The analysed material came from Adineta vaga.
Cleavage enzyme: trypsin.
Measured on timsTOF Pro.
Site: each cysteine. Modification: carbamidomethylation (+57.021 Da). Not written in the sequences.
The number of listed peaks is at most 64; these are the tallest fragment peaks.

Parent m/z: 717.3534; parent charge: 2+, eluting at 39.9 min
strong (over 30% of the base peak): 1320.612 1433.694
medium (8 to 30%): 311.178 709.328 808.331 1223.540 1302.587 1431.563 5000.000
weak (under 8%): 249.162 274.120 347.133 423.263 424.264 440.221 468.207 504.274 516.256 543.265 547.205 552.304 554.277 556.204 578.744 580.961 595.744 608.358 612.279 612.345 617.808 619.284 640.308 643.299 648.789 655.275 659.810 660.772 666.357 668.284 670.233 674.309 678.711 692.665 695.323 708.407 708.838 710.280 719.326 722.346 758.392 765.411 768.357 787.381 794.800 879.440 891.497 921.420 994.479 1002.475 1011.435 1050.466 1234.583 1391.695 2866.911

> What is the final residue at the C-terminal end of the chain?
Lysine, K.

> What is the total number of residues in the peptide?
A total of 12 residues.

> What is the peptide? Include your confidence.
LPNDNDVNEIYK [very strong, 99%]

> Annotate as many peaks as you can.
- 423.26: y3
- 440.22: b4
- 552.30: y4
- 556.20: int. PNDND
- 612.28: y10++
- 666.36: y5
- 708.84: prec-NH3++
- 765.41: y6
- 768.36: b7
- 994.48: y8
- 1011.44: b9
- 1223.54: y10
- 1302.59: y11-H2O
- 1320.61: y11
- 1433.69: prec